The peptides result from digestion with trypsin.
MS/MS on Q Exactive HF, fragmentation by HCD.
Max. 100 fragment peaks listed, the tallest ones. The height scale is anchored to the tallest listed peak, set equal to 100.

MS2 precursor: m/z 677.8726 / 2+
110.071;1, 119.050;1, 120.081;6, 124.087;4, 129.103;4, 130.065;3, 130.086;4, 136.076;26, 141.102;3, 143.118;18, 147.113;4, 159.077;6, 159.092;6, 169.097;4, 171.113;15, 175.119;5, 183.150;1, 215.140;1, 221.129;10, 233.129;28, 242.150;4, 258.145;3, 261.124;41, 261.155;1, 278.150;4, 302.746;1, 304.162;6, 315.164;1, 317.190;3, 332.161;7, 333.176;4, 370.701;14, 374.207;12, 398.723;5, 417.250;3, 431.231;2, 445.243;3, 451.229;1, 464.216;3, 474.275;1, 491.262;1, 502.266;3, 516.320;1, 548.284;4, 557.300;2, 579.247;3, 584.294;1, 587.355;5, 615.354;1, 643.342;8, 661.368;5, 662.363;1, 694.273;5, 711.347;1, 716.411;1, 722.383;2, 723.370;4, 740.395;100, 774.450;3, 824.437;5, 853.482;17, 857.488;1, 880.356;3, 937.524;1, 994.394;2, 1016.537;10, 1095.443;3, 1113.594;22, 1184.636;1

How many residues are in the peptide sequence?
12 residues.

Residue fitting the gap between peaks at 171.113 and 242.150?
Peak-to-peak difference 71.037; matches alanine (A), residue mass 71.037.

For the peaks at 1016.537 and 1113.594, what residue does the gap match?
A residue mass of 97.053, that of proline (P), matches the observed gap of 97.057.

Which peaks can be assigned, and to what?
136.076 → imm Y
141.102 → int. AP-28
143.118 → a2
169.097 → int. AP
171.113 → b2
175.119 → y1
233.129 → int. PY-28
242.150 → b3
261.124 → int. PY
304.162 → y2
332.161 → int. APY
370.701 → y6^2
374.207 → int. PYL
445.243 → int. IAPY
474.275 → a5
502.266 → b5
557.300 → y9^2
587.355 → a6
615.354 → b6
643.342 → y5
722.383 → y6-18
723.370 → y6-17
740.395 → y6
853.482 → y7
1016.537 → y8
1113.594 → y9
1184.636 → y10

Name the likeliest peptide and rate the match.
1. GIAPYLPPLEER (confidence 99%)